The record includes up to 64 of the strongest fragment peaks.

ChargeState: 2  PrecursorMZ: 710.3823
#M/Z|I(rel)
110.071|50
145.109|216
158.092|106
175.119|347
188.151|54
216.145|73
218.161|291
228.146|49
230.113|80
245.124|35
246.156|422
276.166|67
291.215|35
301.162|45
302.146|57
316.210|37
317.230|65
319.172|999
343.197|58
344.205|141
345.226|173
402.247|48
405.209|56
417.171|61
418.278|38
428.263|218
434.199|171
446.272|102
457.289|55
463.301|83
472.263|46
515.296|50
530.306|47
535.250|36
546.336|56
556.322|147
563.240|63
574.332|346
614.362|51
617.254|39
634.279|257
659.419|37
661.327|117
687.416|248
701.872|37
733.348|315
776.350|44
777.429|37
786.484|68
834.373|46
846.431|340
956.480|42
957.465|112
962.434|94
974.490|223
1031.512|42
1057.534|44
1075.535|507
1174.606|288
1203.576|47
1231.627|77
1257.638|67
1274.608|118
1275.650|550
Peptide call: (itraq4)-TVTQLVAEDGSR [confident, 99%]
Modifications: an iTRAQ 4-plex tag on the N-terminus | Monoisotopic mass: 1418.7487 Da | Matched intensity: 75% | Backbone bonds with an ion: 10 of 11 | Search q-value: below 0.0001 | Order taken from the database: G10-S11
Assignments: 319.172 y3+, 1075.535 y10+, 246.156 b1+, 175.119 y1+, 574.332 b4+, 846.431 y8+, 733.348 y7+, 218.161 a1+, 1174.606 y11+, 634.279 y6+, 687.416 b5+, 974.490 y9+, 428.263 b3-H2O+, 145.109 intact tag, 345.226 b2+, 434.199 y4+, 556.322 b4-H2O+, 957.465 y9-NH3+, 158.092 y1-NH3+, 446.272 b3+, 230.113 internal TQ, 786.484 b6+, 317.230 a2+, 563.240 y5+, 417.171 y4-NH3+, 343.197 internal TQL, 302.146 y3-NH3+, 546.336 a4+, 301.162 y3-H2O+, 1057.534 y10-H2O+, 956.480 y9-H2O+, 617.254 y6-NH3+, 418.278 a3+, 701.872 precursor-NH3++, 659.419 a5+, 245.124 y2-NH3+

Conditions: Organism of origin: Mus musculus. Recorded for this sample: material: sperm; itraq mix: Cmtm4 knockout and wild type. Cleavage enzyme: trypsin. Instrument: Q Exactive.